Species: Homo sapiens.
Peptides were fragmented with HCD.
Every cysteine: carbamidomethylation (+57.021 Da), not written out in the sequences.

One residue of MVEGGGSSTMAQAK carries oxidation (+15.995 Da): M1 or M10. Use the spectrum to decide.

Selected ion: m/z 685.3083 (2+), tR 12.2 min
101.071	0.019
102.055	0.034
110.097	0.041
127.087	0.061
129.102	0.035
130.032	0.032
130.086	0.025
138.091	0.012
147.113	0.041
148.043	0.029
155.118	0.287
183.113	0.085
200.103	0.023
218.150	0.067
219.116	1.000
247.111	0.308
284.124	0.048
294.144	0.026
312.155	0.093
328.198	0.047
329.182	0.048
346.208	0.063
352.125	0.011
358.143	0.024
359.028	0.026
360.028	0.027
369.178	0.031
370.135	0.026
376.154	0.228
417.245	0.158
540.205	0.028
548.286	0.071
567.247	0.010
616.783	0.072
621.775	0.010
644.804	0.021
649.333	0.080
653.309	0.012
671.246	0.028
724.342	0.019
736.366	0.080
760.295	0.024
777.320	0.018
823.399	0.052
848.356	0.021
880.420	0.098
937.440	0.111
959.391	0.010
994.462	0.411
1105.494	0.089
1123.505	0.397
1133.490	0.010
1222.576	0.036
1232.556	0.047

The position is M1, as in M[Oxidation]VEGGGSSTMAQAK. The signal assigned to b2 at 247.111, y11 at 994.462 and y12 at 1123.505 is compatible with M1 and not with M10.

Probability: 99%
Labelled peaks:
101.07 → imm. Q
102.06 → imm. E
129.10 → y1-H2O
130.09 → y1-NH3
147.11 → y1
183.11 → b2-CH4SO
200.10 → int. AQ
218.15 → y2
219.12 → a2
247.11 → b2
312.16 → b3-CH4SO
328.20 → y3-H2O
329.18 → y3-NH3
346.21 → y3
358.14 → b3-H2O
369.18 → b4-CH4SO
376.15 → b3
417.25 → y4
548.29 → y5
649.33 → y6
653.31 → precursor-CH4SO^2
736.37 → y7
823.40 → y8
880.42 → y9
937.44 → y10
994.46 → y11
1105.49 → y12-H2O
1123.51 → y12
1222.58 → y13